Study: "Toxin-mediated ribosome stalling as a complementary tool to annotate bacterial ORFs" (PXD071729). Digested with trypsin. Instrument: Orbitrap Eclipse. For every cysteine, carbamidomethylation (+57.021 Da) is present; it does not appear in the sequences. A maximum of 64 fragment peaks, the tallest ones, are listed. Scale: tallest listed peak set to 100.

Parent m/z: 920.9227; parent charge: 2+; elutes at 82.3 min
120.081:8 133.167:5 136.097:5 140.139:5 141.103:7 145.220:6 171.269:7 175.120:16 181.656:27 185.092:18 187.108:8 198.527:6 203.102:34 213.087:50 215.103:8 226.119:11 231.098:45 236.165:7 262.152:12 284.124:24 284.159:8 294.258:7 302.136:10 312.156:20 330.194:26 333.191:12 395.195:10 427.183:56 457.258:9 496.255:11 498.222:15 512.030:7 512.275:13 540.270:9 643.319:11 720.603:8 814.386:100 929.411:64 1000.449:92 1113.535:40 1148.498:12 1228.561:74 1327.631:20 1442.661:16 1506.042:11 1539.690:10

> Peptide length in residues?
Length: 17 residues.

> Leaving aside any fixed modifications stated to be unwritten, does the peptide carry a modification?
No, none.

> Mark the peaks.
175.12: y1
262.15: y2
333.19: y3
496.26: y4
643.32: y5
814.39: y7
929.41: y8
1000.45: y9
1113.54: y10
1228.56: y11
1327.63: y12
1442.66: y13
1539.69: y14
231.10: b2
302.14: b3
213.09: b2-H2O
284.12: b3-H2O
203.10: a2
187.11: internal DV-CO
215.10: internal DV
312.16: internal PDV
427.18: internal PDVD
540.27: internal PDVDL
120.08: immonium F

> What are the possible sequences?
TEAPDVDLADGNFYASR (99%)

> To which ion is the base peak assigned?
For m/z 814.386, the assignment is y7: the last 7 residues (GNFYASR), charge 1+.

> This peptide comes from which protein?
Steroid C26-monooxygenase (cyp142, P9WPL5), residues 2 to 18.

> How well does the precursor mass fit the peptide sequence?
Against the calculated m/z of 920.9210, the error is +1.8 ppm.

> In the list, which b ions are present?
b2 and b3.